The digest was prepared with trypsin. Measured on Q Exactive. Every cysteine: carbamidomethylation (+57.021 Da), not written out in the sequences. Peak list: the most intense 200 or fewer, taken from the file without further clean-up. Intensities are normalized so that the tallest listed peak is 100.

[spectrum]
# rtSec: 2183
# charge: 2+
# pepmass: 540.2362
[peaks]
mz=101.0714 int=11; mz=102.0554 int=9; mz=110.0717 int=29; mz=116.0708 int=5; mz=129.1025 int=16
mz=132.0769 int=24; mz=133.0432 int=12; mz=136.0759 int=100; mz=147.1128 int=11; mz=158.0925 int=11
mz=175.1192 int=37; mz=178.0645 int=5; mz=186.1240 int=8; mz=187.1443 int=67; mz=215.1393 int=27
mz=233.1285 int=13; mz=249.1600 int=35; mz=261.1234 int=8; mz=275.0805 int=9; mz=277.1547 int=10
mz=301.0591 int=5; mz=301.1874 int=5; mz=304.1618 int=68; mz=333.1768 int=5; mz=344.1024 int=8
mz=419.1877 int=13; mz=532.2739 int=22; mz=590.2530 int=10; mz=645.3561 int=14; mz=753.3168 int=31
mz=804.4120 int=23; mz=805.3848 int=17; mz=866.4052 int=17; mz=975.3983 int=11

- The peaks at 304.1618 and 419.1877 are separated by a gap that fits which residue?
  The step is 115.0259; aspartate (D) has residue mass 115.0269 and matches it.

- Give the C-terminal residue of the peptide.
  Residue: arginine (R).

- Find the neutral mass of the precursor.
  Mass (neutral) 1078.458 Da, computed as (m/z − 1.00728) × 2.

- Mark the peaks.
  175.1192 -> y1 +R, 304.1618 -> y2 +E, 419.1877 -> y3 +D, 532.2739 -> y4 +L, 645.3561 -> y5 +I, 805.3848 -> y6 +C, 275.0805 -> b2 +NC, 158.0925 -> y1-NH3, 102.0554 -> immonium E, 133.0432 -> immonium C(cam)

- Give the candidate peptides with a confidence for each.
  NCCILDER 99%

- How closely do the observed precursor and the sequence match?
  Error in ppm: +4.0 (calculated m/z 540.2341).

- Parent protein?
  Fibrinogen gamma chain (FGG, F6W2Y1), residues 33 to 40.

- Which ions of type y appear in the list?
  y1, y2, y3, y4, y5 and y6.

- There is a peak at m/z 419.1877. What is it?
  The annotation at m/z 419.1877 is y3, which stands for the last 3 residues (DER), charge 1+.